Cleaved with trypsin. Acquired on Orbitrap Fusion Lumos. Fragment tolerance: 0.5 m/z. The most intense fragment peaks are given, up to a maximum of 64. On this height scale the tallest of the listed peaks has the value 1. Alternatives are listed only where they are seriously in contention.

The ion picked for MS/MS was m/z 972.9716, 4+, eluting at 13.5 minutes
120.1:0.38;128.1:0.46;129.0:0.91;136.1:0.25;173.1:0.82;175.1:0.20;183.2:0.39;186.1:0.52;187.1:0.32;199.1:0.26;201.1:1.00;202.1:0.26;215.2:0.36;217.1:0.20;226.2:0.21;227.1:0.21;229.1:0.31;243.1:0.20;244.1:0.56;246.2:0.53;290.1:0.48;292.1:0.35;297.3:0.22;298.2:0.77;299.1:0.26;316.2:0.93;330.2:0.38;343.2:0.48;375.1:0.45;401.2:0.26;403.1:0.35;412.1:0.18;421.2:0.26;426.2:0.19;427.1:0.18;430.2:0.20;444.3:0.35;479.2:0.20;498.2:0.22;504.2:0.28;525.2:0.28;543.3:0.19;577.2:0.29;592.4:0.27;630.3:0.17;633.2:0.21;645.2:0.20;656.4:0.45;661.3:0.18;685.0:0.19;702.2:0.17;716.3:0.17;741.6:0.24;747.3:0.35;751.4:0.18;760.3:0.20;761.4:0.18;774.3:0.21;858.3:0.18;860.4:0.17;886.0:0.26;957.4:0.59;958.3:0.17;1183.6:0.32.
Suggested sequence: VTDLNSLELDKGNFVVDQMC(+57.02)EIGKPEPLNEEEAR, 0.99
Modifications: carbamidomethylation on C20; Molecular formula: C165H266N44O60S2; Theoretical neutral mass: 3887.8557 Da; Precursor error: +0.4 ppm; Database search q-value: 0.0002; Precursor neutral mass: 3887.857 Da
Explained peaks: 175.1 = y1, 246.2 = y2, 375.1 = y3, 504.2 = y4, 633.2 = y5, 747.3 = y6, 860.4 = y7, 957.4 = y8, 479.2 = y8^2, 1183.6 = y10, 592.4 = y10^2, 656.4 = y11^2, 685.0 = y12^2, 741.6 = y13^2, 886.0 = y15^2, 201.1 = b2, 316.2 = b3, 543.3 = b5, 630.3 = b6, 525.2 = b5-H2O, 173.1 = a2, 401.2 = a4, 120.1 = immonium F, 958.3 = y8 iso1